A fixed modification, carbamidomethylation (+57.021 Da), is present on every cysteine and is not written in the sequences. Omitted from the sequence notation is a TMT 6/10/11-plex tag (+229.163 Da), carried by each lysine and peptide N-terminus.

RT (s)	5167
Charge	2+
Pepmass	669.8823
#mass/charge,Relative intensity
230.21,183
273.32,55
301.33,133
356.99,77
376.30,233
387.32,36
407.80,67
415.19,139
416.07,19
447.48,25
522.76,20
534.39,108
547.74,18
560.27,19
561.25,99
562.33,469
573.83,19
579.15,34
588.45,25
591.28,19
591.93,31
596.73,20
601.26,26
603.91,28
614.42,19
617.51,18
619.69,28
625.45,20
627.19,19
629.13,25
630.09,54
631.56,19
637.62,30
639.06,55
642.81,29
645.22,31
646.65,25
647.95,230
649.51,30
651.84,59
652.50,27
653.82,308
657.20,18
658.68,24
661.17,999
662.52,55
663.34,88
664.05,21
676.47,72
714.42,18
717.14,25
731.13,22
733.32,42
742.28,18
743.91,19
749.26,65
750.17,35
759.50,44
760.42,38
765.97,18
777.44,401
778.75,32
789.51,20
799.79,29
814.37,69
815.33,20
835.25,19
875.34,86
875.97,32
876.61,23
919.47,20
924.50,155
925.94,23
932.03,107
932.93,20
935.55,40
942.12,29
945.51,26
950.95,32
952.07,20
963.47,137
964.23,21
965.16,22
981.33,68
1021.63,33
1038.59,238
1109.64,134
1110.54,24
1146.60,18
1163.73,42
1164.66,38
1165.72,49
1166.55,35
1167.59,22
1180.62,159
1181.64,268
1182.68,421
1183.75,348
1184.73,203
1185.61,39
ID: ANFNTWK (prob. 0.99)
PTMs: only the fixed ones | Molecular formula: C57[13C]8H97N13[15N]2O15 | Calculated mass: 1337.7498 Da | Explained intensity: 40% | Bond coverage: 5 of 6 | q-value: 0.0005 | Organism: Paratrimastix pyriformis | Order taken from the database: T5-W6
Peaks accounted for: b1 (301.33) | y1 (376.30) | a2 (387.32) | b2 (415.19) | b2 isotope (416.07) | a3 (534.39) | y2 or b3 (562.33) | precursor-H2O 2+ (661.17) | y3 (663.34) | b4 (676.47) | y4 (777.44) | y5 (924.50) | b6-H2O (945.51) | b6 (963.47) | y6 (1038.59)

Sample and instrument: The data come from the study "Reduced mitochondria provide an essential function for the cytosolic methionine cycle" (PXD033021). The sample was prepared from Paratrimastix pyriformis. Recorded for this sample: material: cells; tmt channels: differential centrifugation subcellular fractions (LOPIT). Enzyme: trypsin. Recorded with CID fragmentation (instrument: Orbitrap Fusion). MS2 resolution: low (0.5 m/z tolerance).